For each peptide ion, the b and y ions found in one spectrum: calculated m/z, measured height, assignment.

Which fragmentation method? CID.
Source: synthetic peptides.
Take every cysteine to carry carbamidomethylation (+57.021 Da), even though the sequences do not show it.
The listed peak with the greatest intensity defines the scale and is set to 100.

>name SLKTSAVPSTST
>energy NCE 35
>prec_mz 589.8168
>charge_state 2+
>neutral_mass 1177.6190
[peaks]
(489.759, 1) "y10²⁺"
(492.230, 100) "y5"
(530.288, 4) "b11²⁺"
(687.404, 96) "b7"
(784.456, 1) "b8"
(850.415, 3) "y9"
(871.488, 2) "b9"
(972.536, 4) "b10"
(978.510, 3) "y10"

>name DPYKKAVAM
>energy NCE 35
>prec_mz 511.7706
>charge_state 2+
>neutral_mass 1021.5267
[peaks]
(221.095, 2) "y2"
(405.731, 6) "y7²⁺"
(437.245, 3) "b8²⁺"
(454.257, 100) "y8²⁺"
(519.296, 1) "y5"
(647.391, 4) "y6"
(802.446, 2) "b7"
(810.454, 2) "y7"

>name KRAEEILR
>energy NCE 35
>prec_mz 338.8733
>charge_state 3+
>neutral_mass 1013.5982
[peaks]
(175.119, 14) "y1"
(201.147, 14) "y3²⁺"
(288.203, 100) "y2"
(401.287, 57) "y3"
(443.759, 43) "y7²⁺"
(530.330, 29) "y4"

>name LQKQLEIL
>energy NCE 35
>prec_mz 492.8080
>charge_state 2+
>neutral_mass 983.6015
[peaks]
(242.150, 14) "b2"
(245.186, 8) "y2"
(306.197, 2) "b5²⁺"
(370.245, 16) "b3"
(372.237, 36) "y6²⁺"
(374.229, 2) "y3"
(427.261, 47) "b7²⁺"
(436.266, 100) "y7²⁺"
(487.313, 4) "y4"
(498.303, 12) "b4"
(611.388, 17) "b5"
(615.371, 4) "y5"
(740.430, 25) "b6"
(743.466, 8) "y6"
(853.514, 7) "b7"
(871.525, 5) "y7"

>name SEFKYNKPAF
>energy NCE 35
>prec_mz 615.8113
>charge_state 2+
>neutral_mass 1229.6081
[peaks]
(217.082, 12) "b2"
(237.123, 2) "y2"
(334.176, 26) "y3"
(364.150, 7) "b3"
(434.240, 11) "y7²⁺"
(462.271, 9) "y4"
(492.245, 5) "b4"
(497.753, 4) "b8²⁺"
(507.774, 100) "y8²⁺"
(533.272, 8) "b9²⁺"
(572.295, 3) "y9²⁺"
(576.314, 16) "y5"
(655.309, 13) "b5"
(739.377, 54) "y6"
(769.352, 9) "b6"
(867.472, 15) "y7"
(897.446, 24) "b7"
(1014.541, 10) "y8"